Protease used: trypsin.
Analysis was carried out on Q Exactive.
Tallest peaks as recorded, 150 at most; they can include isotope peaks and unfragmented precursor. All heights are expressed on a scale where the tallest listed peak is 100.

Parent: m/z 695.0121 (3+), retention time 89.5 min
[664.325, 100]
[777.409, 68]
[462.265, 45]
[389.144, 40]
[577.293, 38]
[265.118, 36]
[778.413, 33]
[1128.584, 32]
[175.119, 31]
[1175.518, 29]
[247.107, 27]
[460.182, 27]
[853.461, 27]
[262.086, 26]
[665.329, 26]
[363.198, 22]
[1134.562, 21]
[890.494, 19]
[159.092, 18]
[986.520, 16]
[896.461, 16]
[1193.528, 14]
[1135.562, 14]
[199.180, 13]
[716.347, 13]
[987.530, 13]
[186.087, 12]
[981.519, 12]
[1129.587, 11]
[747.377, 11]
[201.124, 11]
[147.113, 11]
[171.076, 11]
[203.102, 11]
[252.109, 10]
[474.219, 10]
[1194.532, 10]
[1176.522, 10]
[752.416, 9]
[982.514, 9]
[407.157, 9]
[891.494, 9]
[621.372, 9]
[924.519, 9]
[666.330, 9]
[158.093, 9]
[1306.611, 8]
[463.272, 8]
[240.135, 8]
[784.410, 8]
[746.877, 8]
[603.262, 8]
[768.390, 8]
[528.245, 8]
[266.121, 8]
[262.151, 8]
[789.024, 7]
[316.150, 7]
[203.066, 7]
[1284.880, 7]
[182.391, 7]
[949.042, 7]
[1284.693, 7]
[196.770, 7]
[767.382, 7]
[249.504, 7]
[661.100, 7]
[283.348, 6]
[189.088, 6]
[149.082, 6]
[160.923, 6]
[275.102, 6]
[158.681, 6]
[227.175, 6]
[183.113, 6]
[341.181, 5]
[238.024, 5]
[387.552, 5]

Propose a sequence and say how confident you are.
EYNALTEKDEILSDVTSR
Reliability: 0.99

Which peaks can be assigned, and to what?
y1 = 175.119, y2 = 262.151, y3 = 363.198, y4 = 462.265, y5 = 577.293, y6 = 664.325, y7 = 777.409, y8 = 890.494, y10 = 1134.562, y13²⁺ = 746.877, b3 = 407.157, b10 = 1193.528, b11 = 1306.611, y1-NH3 = 158.093, b2-H2O = 275.102, b3-H2O = 389.144, b4-H2O = 460.182, b10-H2O = 1175.518, a2 = 265.118, int. TS-H2O = 171.076, int. LS-H2O = 183.113, int. NA = 186.087, int. TS = 189.088, int. IL-CO = 199.180, int. LS = 201.124, int. SD = 203.066, int. IL = 227.175, int. LSD = 316.150, int. TEKD = 474.219, a2 13C = 266.121, y4 13C = 463.272, y6 13C = 665.329, y6 13C2 = 666.330, y13²⁺ 13C = 747.377, y7 13C = 778.413, y8 13C = 891.494, y10 13C = 1135.562, b10-H2O 13C = 1176.522, b10 13C = 1194.532

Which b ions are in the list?
b3, b10 and b11.

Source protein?
Cysteine protease (A0A8P4KLA3), residues 69 to 86; number of other genes with the same peptide: 4.

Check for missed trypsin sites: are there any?
Count: 1. Location: after K8.

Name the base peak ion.
At m/z 664.325: y6, corresponding to the last 6 residues (SDVTSR), charge 1+.